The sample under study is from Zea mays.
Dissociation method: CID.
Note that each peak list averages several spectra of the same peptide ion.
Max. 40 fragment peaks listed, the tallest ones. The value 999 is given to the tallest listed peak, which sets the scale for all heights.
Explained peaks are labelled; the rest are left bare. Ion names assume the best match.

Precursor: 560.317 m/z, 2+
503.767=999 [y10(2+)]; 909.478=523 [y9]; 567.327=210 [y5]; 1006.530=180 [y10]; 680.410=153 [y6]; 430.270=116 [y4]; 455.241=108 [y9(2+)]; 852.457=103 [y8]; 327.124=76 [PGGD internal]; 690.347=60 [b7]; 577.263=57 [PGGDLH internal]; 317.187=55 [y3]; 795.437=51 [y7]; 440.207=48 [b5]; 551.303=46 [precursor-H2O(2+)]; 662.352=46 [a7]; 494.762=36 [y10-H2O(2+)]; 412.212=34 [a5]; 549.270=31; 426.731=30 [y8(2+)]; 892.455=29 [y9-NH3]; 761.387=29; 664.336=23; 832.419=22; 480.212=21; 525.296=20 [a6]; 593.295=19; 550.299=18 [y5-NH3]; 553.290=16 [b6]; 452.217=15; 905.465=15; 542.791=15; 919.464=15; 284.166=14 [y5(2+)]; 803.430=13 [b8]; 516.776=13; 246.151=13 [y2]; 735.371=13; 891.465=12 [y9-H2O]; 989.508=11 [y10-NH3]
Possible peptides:
  LPGGDLHLAAR - 0.99
Modifications: none | Chemical formula: C49H82N16O14 | Order not fixed by the main ion series: A10-R11